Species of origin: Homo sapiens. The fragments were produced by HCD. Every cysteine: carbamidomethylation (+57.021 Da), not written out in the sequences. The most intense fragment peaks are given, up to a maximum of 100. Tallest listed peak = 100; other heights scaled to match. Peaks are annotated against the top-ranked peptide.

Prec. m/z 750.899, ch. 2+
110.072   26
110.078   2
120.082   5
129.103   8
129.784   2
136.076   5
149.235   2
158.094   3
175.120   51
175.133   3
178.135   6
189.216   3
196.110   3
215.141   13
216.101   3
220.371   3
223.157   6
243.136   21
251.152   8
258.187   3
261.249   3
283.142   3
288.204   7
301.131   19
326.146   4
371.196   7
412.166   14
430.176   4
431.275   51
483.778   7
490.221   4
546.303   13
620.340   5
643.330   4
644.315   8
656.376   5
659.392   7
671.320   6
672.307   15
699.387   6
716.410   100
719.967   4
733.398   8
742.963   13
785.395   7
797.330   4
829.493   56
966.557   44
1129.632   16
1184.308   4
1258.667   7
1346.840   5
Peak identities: 110.07 imm. H, 136.08 imm. Y, 158.09 y1-NH3, 175.12 y1, 215.14 a2, 223.16 internal HL-CO, 243.14 b2, 251.15 internal HL, 301.13 internal YH, 430.18 internal Q(deam)YH, 431.28 y3, 483.78 y8++, 546.30 y4, 659.39 y5, 672.31 b5, 699.39 y6-NH3, 716.41 y6, 785.40 b6, 829.49 y7, 966.56 y8, 1129.63 y9, 1258.67 y10
Best candidate: LEQ(deam)YHLGLDQKR - high
Molecular formula: C66H105N19O21; Monoisotopic mass: 1499.7732 Da; Explained intensity: 76%; Source protein: Beta-glucuronidase (GUSB, P08236); Species: Homo sapiens; Precursor neutral mass: 1499.783 Da